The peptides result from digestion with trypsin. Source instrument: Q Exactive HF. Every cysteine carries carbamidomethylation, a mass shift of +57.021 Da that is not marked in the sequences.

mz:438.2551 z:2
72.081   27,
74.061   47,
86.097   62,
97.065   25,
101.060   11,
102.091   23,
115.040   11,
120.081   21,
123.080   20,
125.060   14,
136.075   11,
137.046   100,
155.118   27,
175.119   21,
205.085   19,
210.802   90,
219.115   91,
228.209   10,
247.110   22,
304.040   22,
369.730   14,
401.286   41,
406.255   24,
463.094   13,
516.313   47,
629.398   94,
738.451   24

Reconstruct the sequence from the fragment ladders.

Neutral mass 874.496 Da (precursor m/z 438.2551, 2+).

Reading from the C-terminal end, the y series starts at water plus a proton (19.018):
y1 175.119: +156.101 = R
y3 401.286: +226.167 = maybe L/I + L/I
y4 516.313: +115.027 = D
y5 629.398: +113.085 = L/I
From the final y ion to the full peptide (MH+): 246.10 = a gap that fits M(+15.99) + V (order open)

What the steps support is <246.10>LD<226.167>R; they leave the rest open. Read L as L or I.

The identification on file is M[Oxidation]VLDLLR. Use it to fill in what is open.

Gap 246.10 -> M[Oxidation]V (246.104)
Gap 226.167 -> LL (226.168)
Total: 874.495 Da calculated, 874.496 Da from the precursor.

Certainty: 98%
Assignments: 72.081 imm. V; 86.097 imm. L/I; 175.119 y1; 219.115 a2; 247.110 b2; 401.286 y3; 406.255 p-CH4SO^2; 516.313 y4; 629.398 y5